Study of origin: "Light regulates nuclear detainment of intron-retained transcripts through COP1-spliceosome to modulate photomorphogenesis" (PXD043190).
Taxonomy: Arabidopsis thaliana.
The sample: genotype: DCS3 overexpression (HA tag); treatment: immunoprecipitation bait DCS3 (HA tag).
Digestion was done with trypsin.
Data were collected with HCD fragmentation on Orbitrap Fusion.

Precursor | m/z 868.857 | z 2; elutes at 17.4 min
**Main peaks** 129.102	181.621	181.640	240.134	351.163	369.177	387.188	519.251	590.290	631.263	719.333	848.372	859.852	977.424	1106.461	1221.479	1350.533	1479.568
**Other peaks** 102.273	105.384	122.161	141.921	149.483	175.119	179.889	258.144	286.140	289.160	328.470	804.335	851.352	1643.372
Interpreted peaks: y1 +R at 175.12, y2 +N at 289.16, y4 +TE at 519.25, y5 +A at 590.29, y6 +E at 719.33, y7 +E at 848.37, y8 +E at 977.42, y9 +E at 1106.46, y10 +D at 1221.48, y11 +E at 1350.53, y12 +E at 1479.57, y13++ +K at 804.34, b2 +EK at 258.14, b3 +E at 387.19, b5 +ED at 631.26, b2-H2O at 240.13, b3-H2O at 369.18, parent-H2O++ at 859.85
Assignment: EKEEDEEEEATENR - 99%
Mods: none | Formula: C67H105N19O35 | Share of listed intensity explained: 73% | Bond coverage: 12 of 13 | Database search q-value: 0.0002 | Order not shown by the fragments: T11-E12